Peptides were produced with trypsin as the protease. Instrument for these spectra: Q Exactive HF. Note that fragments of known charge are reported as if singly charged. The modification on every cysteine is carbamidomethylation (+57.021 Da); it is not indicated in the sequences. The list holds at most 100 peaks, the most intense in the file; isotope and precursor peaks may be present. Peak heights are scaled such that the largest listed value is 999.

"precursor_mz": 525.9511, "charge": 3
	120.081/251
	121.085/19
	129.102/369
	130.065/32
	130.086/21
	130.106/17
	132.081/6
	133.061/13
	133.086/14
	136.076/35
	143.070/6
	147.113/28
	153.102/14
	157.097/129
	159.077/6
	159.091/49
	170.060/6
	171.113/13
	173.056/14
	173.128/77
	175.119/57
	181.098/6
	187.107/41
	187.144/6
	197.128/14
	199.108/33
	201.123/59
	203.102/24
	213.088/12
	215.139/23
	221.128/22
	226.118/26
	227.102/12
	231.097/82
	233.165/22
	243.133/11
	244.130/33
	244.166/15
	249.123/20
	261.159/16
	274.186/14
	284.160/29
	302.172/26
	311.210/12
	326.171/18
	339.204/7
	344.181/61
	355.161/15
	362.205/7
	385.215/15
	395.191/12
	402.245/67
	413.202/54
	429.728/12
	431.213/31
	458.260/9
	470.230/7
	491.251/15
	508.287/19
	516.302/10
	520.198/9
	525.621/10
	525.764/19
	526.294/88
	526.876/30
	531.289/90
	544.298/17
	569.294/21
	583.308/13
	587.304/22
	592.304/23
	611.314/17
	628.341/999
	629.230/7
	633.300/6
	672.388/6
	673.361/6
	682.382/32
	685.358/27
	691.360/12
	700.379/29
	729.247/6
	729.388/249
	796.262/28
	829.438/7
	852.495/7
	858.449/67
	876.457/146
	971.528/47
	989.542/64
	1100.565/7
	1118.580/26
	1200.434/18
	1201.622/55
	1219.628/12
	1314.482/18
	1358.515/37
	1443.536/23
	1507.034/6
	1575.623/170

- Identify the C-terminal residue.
  It is arginine (R).

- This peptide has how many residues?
  14 residues in total.

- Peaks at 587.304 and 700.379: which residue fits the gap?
  The gap is 113.075, which matches leucine or isoleucine (L/I), residue mass 113.084.

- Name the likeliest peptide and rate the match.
  GVSLTELFTPEQVR
Estimated confidence: 0.99

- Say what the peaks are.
  628.341 y5, 129.102 a2, 120.081 Imm-F, 729.388 y6, 876.457 y7, 157.097 b2, 531.289 y4, 231.097 internal TE, 173.128 internal SL-CO, 402.245 y3, 858.449 y7-H2O, 989.542 y8, 344.181 internal LTE, 201.123 internal SL, 175.119 y1, 1201.622 y10-H2O, 971.528 y8-H2O, 187.107 internal VS, 244.130 b3, 199.108 internal TP, 682.382 b7-H2O, 431.213 internal SLTE, 700.379 b7, 284.160 internal SLT-H2O, 226.118 b3-H2O, 1118.580 y9, 302.172 internal SLT, 203.102 internal TE-CO, 215.139 internal LT, 587.304 b6, 221.128 internal FT-CO, 233.165 internal LF-CO, 569.294 b6-H2O, 249.123 internal FT, 121.085 Imm-F isotope, 326.171 internal LTE-H2O, 130.106 a2 isotope, 611.314 y5-NH3, 261.159 internal LF, 355.161 internal PEQ, 491.251 internal TELF, 385.215 y3-NH3, 197.128 internal LT-H2O, 274.186 y2, 171.113 internal TP-CO, 429.728 y7-H2O++, 213.088 internal TE-H2O, 1219.628 y10, 227.102 internal PE, 243.133 internal EL, 458.260 b5, 362.205 internal LFT, 1100.565 y9-H2O, 339.204 b4-H2O, 829.438 b8-H2O, 181.098 internal TP-H2O, 672.388 a7, 187.144 internal LT-CO